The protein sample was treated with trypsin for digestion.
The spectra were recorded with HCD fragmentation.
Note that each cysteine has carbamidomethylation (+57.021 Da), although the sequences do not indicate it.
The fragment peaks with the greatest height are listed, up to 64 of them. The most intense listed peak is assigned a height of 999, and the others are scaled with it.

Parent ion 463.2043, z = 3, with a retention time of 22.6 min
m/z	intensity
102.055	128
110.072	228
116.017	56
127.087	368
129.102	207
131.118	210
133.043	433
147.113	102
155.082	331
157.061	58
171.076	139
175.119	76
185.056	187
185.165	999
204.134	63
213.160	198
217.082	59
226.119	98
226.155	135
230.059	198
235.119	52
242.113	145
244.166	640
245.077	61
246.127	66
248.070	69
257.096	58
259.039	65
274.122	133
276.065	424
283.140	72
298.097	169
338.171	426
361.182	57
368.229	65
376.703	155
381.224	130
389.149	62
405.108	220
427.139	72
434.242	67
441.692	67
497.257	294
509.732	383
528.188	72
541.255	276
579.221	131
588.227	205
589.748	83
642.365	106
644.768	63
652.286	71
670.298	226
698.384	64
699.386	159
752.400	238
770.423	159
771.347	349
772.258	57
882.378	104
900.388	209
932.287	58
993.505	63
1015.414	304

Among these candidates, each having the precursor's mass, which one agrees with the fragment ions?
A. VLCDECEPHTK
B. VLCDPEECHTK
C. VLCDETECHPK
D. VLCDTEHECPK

C, sequence VLCDETECHPK. b and y ions matched to peaks: 7 for A, 6 for B, 11 for C and 8 for D.

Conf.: 99%
Marked peaks:
m/z 102.055: imm E
m/z 110.072: imm H
m/z 129.102: y1-H2O
m/z 133.043: imm C(cam)
m/z 147.113: y1
m/z 185.165: a2
m/z 213.160: b2
m/z 226.155: y2-H2O
m/z 244.166: y2
m/z 381.224: y3
m/z 389.149: LCD internal
m/z 405.108: CDE internal
m/z 427.139: ECH internal
m/z 441.692: y7-H2O++
m/z 528.188: TECH internal
m/z 541.255: y4
m/z 579.221: y9-H2O++
m/z 588.227: y9++
m/z 644.768: y10++
m/z 652.286: y5-H2O
m/z 670.298: y5
m/z 771.347: y6
m/z 882.378: y7-H2O
m/z 900.388: y7
m/z 1015.414: y8